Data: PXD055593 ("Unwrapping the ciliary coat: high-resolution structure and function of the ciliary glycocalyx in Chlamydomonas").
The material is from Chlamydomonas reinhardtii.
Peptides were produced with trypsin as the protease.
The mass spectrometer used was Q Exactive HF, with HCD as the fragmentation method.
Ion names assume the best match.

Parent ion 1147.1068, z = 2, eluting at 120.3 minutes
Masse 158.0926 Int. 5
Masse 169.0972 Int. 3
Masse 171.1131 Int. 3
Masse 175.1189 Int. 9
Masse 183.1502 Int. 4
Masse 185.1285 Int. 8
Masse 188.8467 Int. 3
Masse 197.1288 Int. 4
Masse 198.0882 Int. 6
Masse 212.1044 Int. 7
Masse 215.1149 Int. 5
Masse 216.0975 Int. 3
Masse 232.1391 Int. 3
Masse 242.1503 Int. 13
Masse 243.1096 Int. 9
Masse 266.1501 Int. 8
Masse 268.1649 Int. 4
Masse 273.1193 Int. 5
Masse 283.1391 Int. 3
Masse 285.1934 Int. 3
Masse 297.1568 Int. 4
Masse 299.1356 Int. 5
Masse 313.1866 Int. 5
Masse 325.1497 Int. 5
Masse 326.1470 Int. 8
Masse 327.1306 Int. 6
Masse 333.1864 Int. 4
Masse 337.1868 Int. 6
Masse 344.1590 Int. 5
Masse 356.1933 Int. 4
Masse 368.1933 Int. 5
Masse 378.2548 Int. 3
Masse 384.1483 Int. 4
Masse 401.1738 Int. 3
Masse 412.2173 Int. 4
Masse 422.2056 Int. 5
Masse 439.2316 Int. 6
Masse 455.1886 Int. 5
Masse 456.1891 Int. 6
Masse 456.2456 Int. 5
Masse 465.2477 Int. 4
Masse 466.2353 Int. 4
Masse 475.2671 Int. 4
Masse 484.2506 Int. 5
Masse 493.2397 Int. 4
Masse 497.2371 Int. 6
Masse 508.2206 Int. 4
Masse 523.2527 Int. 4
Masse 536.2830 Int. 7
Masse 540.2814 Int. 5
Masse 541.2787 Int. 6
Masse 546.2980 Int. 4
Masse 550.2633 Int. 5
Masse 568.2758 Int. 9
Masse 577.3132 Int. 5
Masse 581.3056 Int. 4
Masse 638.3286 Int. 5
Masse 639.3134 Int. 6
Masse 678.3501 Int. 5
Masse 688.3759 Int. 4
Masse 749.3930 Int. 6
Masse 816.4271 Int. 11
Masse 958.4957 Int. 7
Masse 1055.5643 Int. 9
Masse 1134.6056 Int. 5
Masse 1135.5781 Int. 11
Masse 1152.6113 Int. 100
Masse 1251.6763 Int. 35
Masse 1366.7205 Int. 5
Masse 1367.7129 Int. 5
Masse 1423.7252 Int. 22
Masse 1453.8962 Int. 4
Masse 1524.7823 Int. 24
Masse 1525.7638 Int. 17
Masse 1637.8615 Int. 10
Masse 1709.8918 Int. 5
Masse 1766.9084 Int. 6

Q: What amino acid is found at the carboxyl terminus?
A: R = arginine.

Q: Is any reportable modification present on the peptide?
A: No.

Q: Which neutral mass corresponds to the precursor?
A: Applying (m/z − 1.00728) × 2 yields 2292.199 Da.

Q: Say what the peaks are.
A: {"y1-NH3": 158.0926, "int PA": 169.0972, "int LG": 171.1131, "y1": 175.1189, "b2": 185.1285, "int VP": 197.1288, "int TN-H2O": 198.0882, "y2-NH3": 215.1149, "int TN": 216.0975, "y2": 232.1391, "b3": 242.1503, "int NGA": 243.1096, "int PPA": 266.1501, "int TNG": 273.1193, "a4": 285.1934, "int PAAG": 297.1568, "b4": 313.1866, "y3": 333.1864, "int PPAA": 337.1868, "int GATN": 344.1590, "int NGAL": 356.1933, "int PAAGA": 368.1933, "int PAAGAA": 439.2316, "int PPAAGA": 465.2477, "y5": 475.2671, "y6": 546.2980, "b7-NH3": 568.2758, "b8-H2O": 638.3286, "b8-NH3": 639.3134, "y8": 688.3759, "y10": 816.4271, "y12": 958.4957, "y13": 1055.5643, "y14-H2O": 1134.6056, "y14-NH3": 1135.5781, "y14": 1152.6113, "y15": 1251.6763, "y16": 1366.7205, "y16 13C": 1367.7129, "y17": 1423.7252, "y18": 1524.7823, "y19": 1637.8615}

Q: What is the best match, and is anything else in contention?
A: ALGATNGALTGDVPPAAGAAAAAATGR
Conf.: 0.99